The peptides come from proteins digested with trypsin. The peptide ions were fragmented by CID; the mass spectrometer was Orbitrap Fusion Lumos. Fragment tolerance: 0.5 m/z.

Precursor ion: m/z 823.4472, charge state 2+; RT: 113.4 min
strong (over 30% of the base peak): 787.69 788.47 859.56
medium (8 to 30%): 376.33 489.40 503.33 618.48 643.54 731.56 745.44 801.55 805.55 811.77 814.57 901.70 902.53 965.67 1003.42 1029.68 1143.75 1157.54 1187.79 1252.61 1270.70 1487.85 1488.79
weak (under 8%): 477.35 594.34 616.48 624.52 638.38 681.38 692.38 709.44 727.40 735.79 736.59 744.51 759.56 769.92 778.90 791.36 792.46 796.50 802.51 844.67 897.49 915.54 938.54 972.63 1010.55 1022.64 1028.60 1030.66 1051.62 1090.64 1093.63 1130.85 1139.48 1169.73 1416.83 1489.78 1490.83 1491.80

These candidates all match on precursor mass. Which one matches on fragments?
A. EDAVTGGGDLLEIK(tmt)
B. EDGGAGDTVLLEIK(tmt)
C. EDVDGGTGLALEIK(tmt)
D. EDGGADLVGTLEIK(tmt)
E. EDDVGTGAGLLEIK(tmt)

EDDVGTGAGLLEIK(tmt) (E). Tally of matched b and y ions: 12 for A, 10 for B, 14 for C, 9 for D and 18 for E.

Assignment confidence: 99%
Fragment assignments:
376.33 y1
489.40 y2
594.34 y10^2+
618.48 y3
727.40 b8-18
731.56 y4
745.44 b8
814.57 parent-18^2+
844.67 y5
897.49 b10-18
901.70 y6
902.53 y6 13C
915.54 b10
972.63 y7
1010.55 b11-18
1028.60 b11
1029.68 y8
1030.66 y8 13C
1130.85 y9
1157.54 b12
1169.73 y10-18
1187.79 y10
1252.61 b13-18
1270.70 b13